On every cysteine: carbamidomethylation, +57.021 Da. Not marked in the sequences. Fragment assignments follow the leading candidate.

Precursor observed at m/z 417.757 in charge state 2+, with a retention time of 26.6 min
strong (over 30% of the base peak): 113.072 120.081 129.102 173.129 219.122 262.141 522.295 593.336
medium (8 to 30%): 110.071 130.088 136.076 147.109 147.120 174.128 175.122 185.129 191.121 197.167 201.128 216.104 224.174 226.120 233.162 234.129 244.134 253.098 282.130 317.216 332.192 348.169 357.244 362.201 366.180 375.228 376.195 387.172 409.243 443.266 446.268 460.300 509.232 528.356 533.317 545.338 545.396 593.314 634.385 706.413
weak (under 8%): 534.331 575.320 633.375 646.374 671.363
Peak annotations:
mz,ion
262.14,y2
375.23,y3
522.30,y4
593.34,y5
706.41,y6
460.30,b4
129.10,y1-H2O
130.09,y1-NH3
244.13,y2-H2O
575.32,y5-H2O
224.17,b2-H2O
443.27,b4-NH3
409.24,parent-NH3++
120.08,imm(F)
Putative peptide: KIAFIDK
Estimated probability: 98%
Not ruled out: none
Modified residues: none; Formula: C40H67N9O10; Matched intensity: 40%; Bonds covered: 5 of 6; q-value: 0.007; Protein match: Intraflagellar transport protein 80 homolog (Ift80, Q8K057); Protein's organism: Mus musculus; Measured neutral mass: 833.499 Da; Order not fixed by the main ion series: D6-K7

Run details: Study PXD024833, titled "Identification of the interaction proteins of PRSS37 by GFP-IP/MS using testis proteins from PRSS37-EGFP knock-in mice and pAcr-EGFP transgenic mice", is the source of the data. The origin of the sample is Mus musculus. Conditions of this sample: material: testis; genotype: PRSS37-EGFP knock-in heterozygous; extract: anti-GFP immunoprecipitation. Digestion of the proteins employed trypsin. The instrument was TripleTOF 5600.